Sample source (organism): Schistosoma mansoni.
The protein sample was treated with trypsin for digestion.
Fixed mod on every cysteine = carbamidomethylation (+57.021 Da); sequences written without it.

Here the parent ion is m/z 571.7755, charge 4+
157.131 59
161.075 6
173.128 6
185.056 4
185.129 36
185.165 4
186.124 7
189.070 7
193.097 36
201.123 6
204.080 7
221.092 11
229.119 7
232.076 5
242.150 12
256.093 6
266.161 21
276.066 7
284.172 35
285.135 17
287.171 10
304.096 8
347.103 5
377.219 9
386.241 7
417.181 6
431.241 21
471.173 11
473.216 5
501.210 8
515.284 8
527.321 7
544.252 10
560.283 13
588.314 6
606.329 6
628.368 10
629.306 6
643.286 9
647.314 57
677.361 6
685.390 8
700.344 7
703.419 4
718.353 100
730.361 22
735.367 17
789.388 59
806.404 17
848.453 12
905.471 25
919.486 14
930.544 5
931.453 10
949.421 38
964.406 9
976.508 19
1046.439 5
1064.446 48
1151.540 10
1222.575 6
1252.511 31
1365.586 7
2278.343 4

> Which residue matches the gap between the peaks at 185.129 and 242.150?
Observed difference: 57.021. Matching residue: glycine (G). Residue mass: 57.021.

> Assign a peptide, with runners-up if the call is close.
IAGYTGKVEIGMDCAASEFHK (prob. 99%)

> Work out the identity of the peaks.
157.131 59 unassigned
161.075 6 int GM-CO
173.128 6 unassigned
185.056 4 unassigned
185.129 36 b2
185.165 4 unassigned
186.124 7 int GK
189.070 7 int GM
193.097 36 int GY-CO
201.123 6 int VE-CO
204.080 7 int CA-CO
221.092 11 int GY
229.119 7 int VE
232.076 5 int CA
242.150 12 b3
256.093 6 unassigned
266.161 21 y2-H2O
276.066 7 int DC
284.172 35 y2
285.135 17 int FH
287.171 10 int TGK
304.096 8 int GMD
347.103 5 int DCA
377.219 9 unassigned
386.241 7 int TGKV
417.181 6 int IGMD
431.241 21 y3
471.173 11 unassigned
473.216 5 unassigned
501.210 8 int SEFH
515.284 8 unassigned
527.321 7 unassigned
544.252 10 unassigned
560.283 13 y4
588.314 6 unassigned
606.329 6 unassigned
628.368 10 unassigned
629.306 6 y5-H2O
643.286 9 unassigned
647.314 57 y5
677.361 6 unassigned
685.390 8 unassigned
700.344 7 y6-H2O
703.419 4 unassigned
718.353 100 y6
730.361 22 unassigned
735.367 17 unassigned
789.388 59 y7
806.404 17 unassigned
848.453 12 unassigned
905.471 25 unassigned
919.486 14 b9
930.544 5 unassigned
931.453 10 unassigned
949.421 38 y8
964.406 9 unassigned
976.508 19 unassigned
1046.439 5 y9-H2O
1064.446 48 y9
1151.540 10 unassigned
1222.575 6 unassigned
1252.511 31 y11
1365.586 7 y12
2278.343 4 unassigned

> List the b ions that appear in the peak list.
b2, b3 and b9.